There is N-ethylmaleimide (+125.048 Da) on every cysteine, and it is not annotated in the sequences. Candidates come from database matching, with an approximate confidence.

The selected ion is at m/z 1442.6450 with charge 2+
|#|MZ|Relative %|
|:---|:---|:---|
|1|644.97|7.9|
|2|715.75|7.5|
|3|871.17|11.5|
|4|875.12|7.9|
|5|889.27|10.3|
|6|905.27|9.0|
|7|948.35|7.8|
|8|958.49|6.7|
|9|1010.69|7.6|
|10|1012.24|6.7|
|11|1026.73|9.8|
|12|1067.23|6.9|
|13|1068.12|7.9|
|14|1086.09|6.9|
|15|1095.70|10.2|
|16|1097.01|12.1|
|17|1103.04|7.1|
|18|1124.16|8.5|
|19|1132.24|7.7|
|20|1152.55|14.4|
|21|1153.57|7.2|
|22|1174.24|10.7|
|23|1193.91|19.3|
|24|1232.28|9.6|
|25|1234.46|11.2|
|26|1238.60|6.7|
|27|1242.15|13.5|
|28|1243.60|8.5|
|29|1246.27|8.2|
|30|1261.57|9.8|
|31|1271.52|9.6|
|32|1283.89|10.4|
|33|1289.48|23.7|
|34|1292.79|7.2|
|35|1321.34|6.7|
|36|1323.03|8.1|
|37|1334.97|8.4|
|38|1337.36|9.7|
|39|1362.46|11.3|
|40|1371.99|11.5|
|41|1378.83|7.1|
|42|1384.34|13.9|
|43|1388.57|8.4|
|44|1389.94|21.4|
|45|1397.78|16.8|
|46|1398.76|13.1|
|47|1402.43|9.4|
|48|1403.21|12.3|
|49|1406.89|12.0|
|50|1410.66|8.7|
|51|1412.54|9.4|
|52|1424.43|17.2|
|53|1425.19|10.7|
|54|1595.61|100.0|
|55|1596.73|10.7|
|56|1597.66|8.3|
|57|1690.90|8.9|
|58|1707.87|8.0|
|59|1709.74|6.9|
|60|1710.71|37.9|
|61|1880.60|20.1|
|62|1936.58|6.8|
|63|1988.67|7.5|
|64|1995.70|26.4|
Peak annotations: {"1595.61": "y_13", "1710.71": "y_14 +D", "1880.60": "y_16 +GL", "1995.70": "y_17 +D", "1242.15": "y_22(2+)", "1334.97": "y_24(2+) +AD", "889.27": "b_9", "1289.48": "b_13", "1337.36": "y_10-NH3", "1424.43": "y_11-NH3", "1271.52": "b_13-H2O", "1596.73": "y_13 isotope"}
Candidate: NTADTSVTVDGLDPGSSYECSVWVEK
How sure: 60%
Measured neutral mass: 2883.275 Da

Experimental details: Digestion was done with trypsin. Spectra were recorded on Orbitrap Fusion Lumos using CID fragmentation. Low-resolution MS/MS; allow 0.5 m/z on fragment masses.